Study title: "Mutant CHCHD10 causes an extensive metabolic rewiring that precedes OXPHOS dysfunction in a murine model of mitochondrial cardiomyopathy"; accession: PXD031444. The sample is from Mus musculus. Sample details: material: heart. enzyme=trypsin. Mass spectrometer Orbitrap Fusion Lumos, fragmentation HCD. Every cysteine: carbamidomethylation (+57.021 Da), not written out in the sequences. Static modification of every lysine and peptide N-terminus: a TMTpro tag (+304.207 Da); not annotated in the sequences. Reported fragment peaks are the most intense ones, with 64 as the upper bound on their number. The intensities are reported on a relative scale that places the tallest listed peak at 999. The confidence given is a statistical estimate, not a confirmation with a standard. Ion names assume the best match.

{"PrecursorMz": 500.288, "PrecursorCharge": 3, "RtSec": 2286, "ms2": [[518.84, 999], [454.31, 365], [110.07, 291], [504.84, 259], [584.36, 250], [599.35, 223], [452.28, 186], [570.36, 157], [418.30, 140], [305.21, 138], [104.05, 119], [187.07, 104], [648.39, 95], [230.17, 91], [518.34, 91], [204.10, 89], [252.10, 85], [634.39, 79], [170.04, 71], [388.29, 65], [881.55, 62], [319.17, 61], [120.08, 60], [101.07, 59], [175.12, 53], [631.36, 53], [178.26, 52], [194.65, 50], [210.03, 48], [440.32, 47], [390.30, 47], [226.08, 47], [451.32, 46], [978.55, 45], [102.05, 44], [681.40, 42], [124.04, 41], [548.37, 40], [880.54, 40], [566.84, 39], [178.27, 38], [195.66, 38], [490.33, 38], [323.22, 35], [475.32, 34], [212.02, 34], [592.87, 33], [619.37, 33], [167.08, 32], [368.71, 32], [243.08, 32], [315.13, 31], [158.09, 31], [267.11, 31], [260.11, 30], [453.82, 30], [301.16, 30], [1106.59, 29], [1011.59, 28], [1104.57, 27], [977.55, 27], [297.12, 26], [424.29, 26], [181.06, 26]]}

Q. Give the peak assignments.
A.
101.07 → imm(Q)
102.05 → imm(E)
104.05 → imm(M)
187.07 → y2-NH3
204.10 → y2
260.11 → int. MQ
305.21 → tag ion
315.13 → y3-NH3
390.30 → a1
418.30 → b1
454.31 → b3++
475.32 → b2
490.33 → int. GK
518.84 → b4++
584.36 → b5++
619.37 → int. GKE
648.39 → b6++

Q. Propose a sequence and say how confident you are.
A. IGKEMQNA
How sure: fairly high

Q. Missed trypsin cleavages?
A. Total missed: 1 (after K3).

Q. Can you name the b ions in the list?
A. b1, b2, b3, b4, b5 and b6.

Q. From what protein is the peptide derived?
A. F-actin-capping protein subunit alpha-1 (Capza1, P47753), residues 279 to 286 (shared; other genes: 1).